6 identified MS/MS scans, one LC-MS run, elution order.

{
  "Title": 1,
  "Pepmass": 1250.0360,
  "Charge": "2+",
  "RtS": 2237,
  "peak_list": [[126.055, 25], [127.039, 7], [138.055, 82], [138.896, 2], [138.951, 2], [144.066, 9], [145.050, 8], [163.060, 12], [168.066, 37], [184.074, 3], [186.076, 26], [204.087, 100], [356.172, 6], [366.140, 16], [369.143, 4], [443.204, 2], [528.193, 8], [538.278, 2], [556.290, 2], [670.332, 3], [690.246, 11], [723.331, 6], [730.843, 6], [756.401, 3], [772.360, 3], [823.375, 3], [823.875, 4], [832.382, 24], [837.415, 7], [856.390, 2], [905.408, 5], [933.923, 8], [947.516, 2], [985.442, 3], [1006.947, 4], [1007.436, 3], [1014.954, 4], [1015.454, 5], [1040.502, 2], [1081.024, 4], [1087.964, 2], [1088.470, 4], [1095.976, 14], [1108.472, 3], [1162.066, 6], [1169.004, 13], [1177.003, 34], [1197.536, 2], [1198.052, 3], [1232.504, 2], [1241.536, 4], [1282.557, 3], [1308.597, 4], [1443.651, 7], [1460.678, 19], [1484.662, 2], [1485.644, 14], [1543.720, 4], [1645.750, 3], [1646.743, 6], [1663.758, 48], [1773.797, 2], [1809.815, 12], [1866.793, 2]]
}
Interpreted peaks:
| m/z | ion |
|---|---|
| 905.408 | y8 |
| 356.172 | b3 |
| 443.204 | b4 |
| 556.290 | b5 |
| 670.332 | b6 |
| 856.390 | b8 |
| 985.442 | b9 |
| 538.278 | b5-H2O |
| 138.055 | HexNAc fragment oxonium |
| 144.066 | HexNAc fragment oxonium |
| 168.066 | HexNAc-2H2O oxonium |
| 186.076 | HexNAc-H2O oxonium |
| 204.087 | HexNAc oxonium |
| 366.140 | HexHexNAc oxonium |
| 528.193 | Hex2HexNAc oxonium |
| 730.843 | Y0++ |
| 832.382 | Y1++ |
| 933.923 | Y2++ |
| 1006.947 | Y2+Fuc++ |
| 1014.954 | Y3++ |
| 1095.976 | Y4++ |
| 1177.003 | Y5++ |
| 1460.678 | Y0 |
| 1663.758 | Y1 |
| 1809.815 | Y1+Fuc |
| 1015.454 | Y3++ 13C |
Proposed sequence: FAHSLNGEEN(HexNAc2Hex3Fuc1)NTK
Posterior probability: 0.90
Mass error: +5.3 ppm | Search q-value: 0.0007 | Taxon: Bombyx mori

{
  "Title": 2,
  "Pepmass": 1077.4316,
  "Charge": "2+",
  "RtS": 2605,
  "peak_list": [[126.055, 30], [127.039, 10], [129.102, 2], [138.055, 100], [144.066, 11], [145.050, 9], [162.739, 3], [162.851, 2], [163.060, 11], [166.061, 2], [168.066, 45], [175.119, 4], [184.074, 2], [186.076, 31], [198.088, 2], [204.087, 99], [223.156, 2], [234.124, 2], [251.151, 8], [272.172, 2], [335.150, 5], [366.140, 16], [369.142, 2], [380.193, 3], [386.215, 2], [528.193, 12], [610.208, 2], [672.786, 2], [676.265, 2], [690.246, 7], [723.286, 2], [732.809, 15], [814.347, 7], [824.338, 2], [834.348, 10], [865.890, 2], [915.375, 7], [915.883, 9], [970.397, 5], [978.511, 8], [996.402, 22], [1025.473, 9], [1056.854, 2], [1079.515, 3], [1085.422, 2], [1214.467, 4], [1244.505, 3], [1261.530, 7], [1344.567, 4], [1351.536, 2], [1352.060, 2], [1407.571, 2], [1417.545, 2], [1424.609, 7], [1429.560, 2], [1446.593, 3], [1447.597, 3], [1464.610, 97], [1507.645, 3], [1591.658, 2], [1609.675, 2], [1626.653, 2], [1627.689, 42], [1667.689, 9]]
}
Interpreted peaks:
| m/z | ion |
|---|---|
| 175.119 | y1 |
| 251.151 | b2 |
| 380.193 | b3 |
| 824.338 | b7-H2O |
| 223.156 | a2 |
| 138.055 | HexNAc fragment oxonium |
| 144.066 | HexNAc fragment oxonium |
| 168.066 | HexNAc-2H2O oxonium |
| 186.076 | HexNAc-H2O oxonium |
| 204.087 | HexNAc oxonium |
| 366.140 | HexHexNAc oxonium |
| 528.193 | Hex2HexNAc oxonium |
| 732.809 | Y1++ |
| 834.348 | Y2++ |
| 915.375 | Y3++ |
| 996.402 | Y4++ |
| 1261.530 | Y0 |
| 1464.610 | Y1 |
| 1667.689 | Y2 |
| 915.883 | Y3++ 13C |
Proposed sequence: LHEDSMEMNR, glycosylated (about 892 Da of glycan, composition uncertain)
Posterior probability: 0.90

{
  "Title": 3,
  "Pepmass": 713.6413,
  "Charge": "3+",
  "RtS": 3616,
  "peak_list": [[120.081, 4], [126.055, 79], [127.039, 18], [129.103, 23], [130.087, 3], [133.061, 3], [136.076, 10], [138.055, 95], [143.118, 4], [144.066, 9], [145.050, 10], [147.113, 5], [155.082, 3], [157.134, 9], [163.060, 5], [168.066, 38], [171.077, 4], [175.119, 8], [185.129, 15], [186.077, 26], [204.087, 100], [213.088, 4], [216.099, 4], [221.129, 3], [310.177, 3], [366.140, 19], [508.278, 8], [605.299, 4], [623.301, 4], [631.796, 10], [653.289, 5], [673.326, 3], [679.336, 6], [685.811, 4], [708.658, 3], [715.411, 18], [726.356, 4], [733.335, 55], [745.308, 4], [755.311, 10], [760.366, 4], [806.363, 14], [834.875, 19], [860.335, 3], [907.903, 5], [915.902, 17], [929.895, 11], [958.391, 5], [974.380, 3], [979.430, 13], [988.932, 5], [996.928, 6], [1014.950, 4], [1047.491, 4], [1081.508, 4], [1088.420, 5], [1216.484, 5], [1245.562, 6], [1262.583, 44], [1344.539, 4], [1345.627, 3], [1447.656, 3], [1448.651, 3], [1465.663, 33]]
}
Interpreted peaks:
| m/z | ion |
|---|---|
| 310.177 | y2 |
| 508.278 | y4 |
| 623.301 | y5 |
| 760.366 | y6 |
| 1047.491 | y8 |
| 216.099 | b2 |
| 755.311 | b6 |
| 1081.508 | b9 |
| 605.299 | y5-H2O |
| 138.055 | HexNAc fragment oxonium |
| 144.066 | HexNAc fragment oxonium |
| 168.066 | HexNAc-2H2O oxonium |
| 186.077 | HexNAc-H2O oxonium |
| 204.087 | HexNAc oxonium |
| 366.140 | HexHexNAc oxonium |
| 631.796 | Y0++ |
| 733.335 | Y1++ |
| 806.363 | Y1+Fuc++ |
| 834.875 | Y2++ |
| 907.903 | Y2+Fuc++ |
| 915.902 | Y3++ |
| 996.928 | Y4++ |
| 1262.583 | Y0 |
| 1465.663 | Y1 |
| 213.088 | internal DP |
| 136.076 | imm Y |
Proposed sequence: N(HexNAc2Hex2Fuc1)TTWHDPTKY
Posterior probability: 0.90
Mass error: +3.3 ppm | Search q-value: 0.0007 | Taxon: Bombyx mori

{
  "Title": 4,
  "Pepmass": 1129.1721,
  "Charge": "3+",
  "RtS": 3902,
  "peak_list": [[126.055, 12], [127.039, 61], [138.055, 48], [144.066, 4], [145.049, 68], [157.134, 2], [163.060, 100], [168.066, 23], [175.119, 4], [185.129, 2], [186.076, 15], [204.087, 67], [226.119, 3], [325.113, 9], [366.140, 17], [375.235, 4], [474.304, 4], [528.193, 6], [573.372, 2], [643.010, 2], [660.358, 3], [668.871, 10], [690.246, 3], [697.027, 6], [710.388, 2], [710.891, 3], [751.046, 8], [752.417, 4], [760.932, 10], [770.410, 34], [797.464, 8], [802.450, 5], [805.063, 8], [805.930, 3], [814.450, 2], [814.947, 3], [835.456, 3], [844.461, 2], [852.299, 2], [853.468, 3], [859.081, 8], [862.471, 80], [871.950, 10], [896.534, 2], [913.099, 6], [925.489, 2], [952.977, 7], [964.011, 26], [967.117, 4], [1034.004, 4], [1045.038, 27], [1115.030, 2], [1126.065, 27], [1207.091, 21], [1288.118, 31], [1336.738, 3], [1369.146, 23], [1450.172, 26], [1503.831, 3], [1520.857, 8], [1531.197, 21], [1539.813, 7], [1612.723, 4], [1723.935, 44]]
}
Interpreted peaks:
| m/z | ion |
|---|---|
| 175.119 | y1 |
| 375.235 | y3 |
| 474.304 | y4 |
| 573.372 | y5 |
| 797.464 | y7 |
| 896.534 | y8 |
| 1336.738 | y12 |
| 668.871 | y12++ |
| 185.129 | b2 |
| 660.358 | y12-NH3++ |
| 157.134 | a2 |
| 138.055 | HexNAc fragment oxonium |
| 144.066 | HexNAc fragment oxonium |
| 168.066 | HexNAc-2H2O oxonium |
| 186.076 | HexNAc-H2O oxonium |
| 204.087 | HexNAc oxonium |
| 366.140 | HexHexNAc oxonium |
| 528.193 | Hex2HexNAc oxonium |
| 643.010 | Y2+++ |
| 697.027 | Y3+++ |
| 751.046 | Y4+++ |
| 760.932 | Y0++ |
| 805.063 | Y5+++ |
| 862.471 | Y1++ |
| 964.011 | Y2++ |
| 1045.038 | Y3++ |
| 1126.065 | Y4++ |
| 1207.091 | Y5++ |
| 1520.857 | Y0 |
| 1723.935 | Y1 |
| 226.119 | internal PQ |
Proposed sequence: IAPQTN(HexNAc2Hex9)VSHVVTVR
Posterior probability: 0.90
Mass error: +3.9 ppm | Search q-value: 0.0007 | Taxon: Bombyx mori

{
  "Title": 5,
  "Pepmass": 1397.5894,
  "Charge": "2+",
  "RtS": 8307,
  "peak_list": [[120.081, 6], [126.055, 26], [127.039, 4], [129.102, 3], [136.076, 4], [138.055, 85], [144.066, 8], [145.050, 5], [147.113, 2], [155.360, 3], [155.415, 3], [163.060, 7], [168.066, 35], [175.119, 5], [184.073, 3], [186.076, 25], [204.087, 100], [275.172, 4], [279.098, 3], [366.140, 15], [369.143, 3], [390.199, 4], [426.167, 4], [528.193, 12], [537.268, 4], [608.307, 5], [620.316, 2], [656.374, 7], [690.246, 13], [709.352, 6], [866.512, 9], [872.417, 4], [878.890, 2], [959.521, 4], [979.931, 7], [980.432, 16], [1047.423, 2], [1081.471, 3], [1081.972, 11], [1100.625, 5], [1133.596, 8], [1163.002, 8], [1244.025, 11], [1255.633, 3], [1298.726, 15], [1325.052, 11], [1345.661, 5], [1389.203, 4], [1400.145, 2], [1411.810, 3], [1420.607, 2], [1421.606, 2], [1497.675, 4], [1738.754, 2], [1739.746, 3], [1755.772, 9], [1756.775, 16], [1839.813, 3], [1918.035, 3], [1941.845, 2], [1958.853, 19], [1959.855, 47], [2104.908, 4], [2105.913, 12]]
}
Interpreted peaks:
| m/z | ion |
|---|---|
| 147.113 | y1 |
| 275.172 | y2 |
| 390.199 | y3 |
| 537.268 | y4 |
| 608.307 | y5 |
| 709.352 | y6 |
| 872.417 | y7 |
| 279.098 | b2 |
| 426.167 | b3 |
| 1047.423 | b8 |
| 129.102 | y1-H2O |
| 138.055 | HexNAc fragment oxonium |
| 144.066 | HexNAc fragment oxonium |
| 168.066 | HexNAc-2H2O oxonium |
| 186.076 | HexNAc-H2O oxonium |
| 204.087 | HexNAc oxonium |
| 366.140 | HexHexNAc oxonium |
| 528.193 | Hex2HexNAc oxonium |
| 979.931 | Y1++ |
| 1081.471 | Y2++ |
| 1755.772 | Y0 |
| 1958.853 | Y1 |
| 2104.908 | Y1+Fuc |
| 120.081 | imm F |
| 136.076 | imm Y |
| 980.432 | Y1++ 13C |
| 1756.775 | Y0 13C |
Proposed sequence: YDFLC(cam)ANYTAFDQK with an N-glycan of about 1038 Da, composition not settled
Posterior probability: 0.90

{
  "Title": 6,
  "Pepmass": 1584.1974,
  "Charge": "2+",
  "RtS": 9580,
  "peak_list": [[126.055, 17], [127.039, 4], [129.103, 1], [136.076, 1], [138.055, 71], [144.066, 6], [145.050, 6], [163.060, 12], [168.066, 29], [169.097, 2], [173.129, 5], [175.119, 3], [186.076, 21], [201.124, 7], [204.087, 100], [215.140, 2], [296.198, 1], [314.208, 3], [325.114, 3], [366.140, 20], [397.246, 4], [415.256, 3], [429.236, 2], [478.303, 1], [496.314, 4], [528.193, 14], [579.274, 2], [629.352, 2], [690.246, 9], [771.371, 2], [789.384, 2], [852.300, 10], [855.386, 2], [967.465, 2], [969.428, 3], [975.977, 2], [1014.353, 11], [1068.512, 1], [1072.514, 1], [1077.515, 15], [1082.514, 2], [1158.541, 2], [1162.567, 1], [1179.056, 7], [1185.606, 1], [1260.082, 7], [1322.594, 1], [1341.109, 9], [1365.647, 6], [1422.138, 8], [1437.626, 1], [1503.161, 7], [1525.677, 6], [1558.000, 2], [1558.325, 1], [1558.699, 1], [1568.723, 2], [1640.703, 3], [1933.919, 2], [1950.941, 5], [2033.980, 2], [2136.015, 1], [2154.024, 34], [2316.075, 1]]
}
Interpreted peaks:
| m/z | ion |
|---|---|
| 175.119 | y1 |
| 1162.567 | y9 |
| 1322.594 | y10 |
| 1437.626 | y11 |
| 201.124 | b2 |
| 314.208 | b3 |
| 415.256 | b4 |
| 629.352 | b6 |
| 789.384 | b7 |
| 1072.514 | b9 |
| 1185.606 | b10 |
| 296.198 | b3-H2O |
| 397.246 | b4-H2O |
| 496.314 | b5-H2O |
| 771.371 | b7-H2O |
| 173.129 | a2 |
| 138.055 | HexNAc fragment oxonium |
| 144.066 | HexNAc fragment oxonium |
| 168.066 | HexNAc-2H2O oxonium |
| 186.076 | HexNAc-H2O oxonium |
| 204.087 | HexNAc oxonium |
| 366.140 | HexHexNAc oxonium |
| 528.193 | Hex2HexNAc oxonium |
| 975.977 | Y0++ |
| 1077.515 | Y1++ |
| 1179.056 | Y2++ |
| 1260.082 | Y3++ |
| 1341.109 | Y4++ |
| 1422.138 | Y5++ |
| 1950.941 | Y0 |
| 2154.024 | Y1 |
| 215.140 | internal LT |
| 429.236 | internal LTVD |
Proposed sequence: TVLTVDC(cam)PWLNFESNR with an N-glycan of about 1216 Da, composition not settled
Posterior probability: 0.90

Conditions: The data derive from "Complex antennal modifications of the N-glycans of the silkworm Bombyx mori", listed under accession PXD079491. Biological source: Bombyx mori. The study characterises the N-glycome and N-glycoproteome of the silkworm Bombyx mori larvae and pupae, including virus-susceptible and virus-resistant strains, and finds glucuronylated and phosphorylcholine-modified glycans. The deposited run is a HILIC-enriched tryptic glycopeptide sample used to identify which proteins carry these glycans. Sample conditions: extract: HILIC glycopeptide enrichment, trypsin in-solution digest. Digestion enzyme: trypsin. Instrument: Q Exactive HF; fragmentation: HCD.